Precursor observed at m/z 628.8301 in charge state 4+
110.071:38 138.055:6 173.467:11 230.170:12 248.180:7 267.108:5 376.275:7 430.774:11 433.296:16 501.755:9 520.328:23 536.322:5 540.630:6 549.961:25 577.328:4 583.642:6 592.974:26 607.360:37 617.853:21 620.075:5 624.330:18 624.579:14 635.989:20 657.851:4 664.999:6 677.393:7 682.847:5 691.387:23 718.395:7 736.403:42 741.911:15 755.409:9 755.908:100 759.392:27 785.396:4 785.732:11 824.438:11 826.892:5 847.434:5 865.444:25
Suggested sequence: [TMT6plex]-C[Carbamidomethyl]LK[TMT6plex]PGGYFEHEESSGK[TMT6plex]
Confidence: near certain, 99%
Theoretical neutral mass: 2511.3036 Da; Precursor error: -4.9 ppm; Matched intensity: 80%; Protein match: Methyltransferase-like protein (CTHT_0004390, G0RZV9); Position in protein: 202-217; Organism: Chaetomium thermophilum
Matched peaks: 110.071 [imm H]; 230.170 [tag ion]; 267.108 [int EH]; 376.275 [y1]; 430.774 [b3++]; 433.296 [y2]; 501.755 [y7++]; 520.328 [y3]; 536.322 [b6++]; 549.961 [b10+++]; 592.974 [b11+++]; 607.360 [y4]; 617.853 [b7++]; 624.330 [precursor-H2O++++]; 624.579 [precursor-NH3++++]; 635.989 [b12+++]; 664.999 [b13+++]; 691.387 [b8++]; 718.395 [y5-H2O]; 736.403 [y5]; 755.908 [b9++]; 824.438 [b10++]; 826.892 [y13++]; 847.434 [y6-H2O]; 865.444 [y6]

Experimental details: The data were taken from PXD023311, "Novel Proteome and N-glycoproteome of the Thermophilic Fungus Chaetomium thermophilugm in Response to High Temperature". Sample organism: Thermochaetoides thermophila. The sample: strain: CGMCC 3.17990; material: mycelium; medium: CCM medium; time: 3 days growth; temperature: 30, 50 and 55 °C mixed in one TMT set; fraction: 1. Protease used: trypsin. Instrument: Q Exactive Plus; fragmentation: HCD.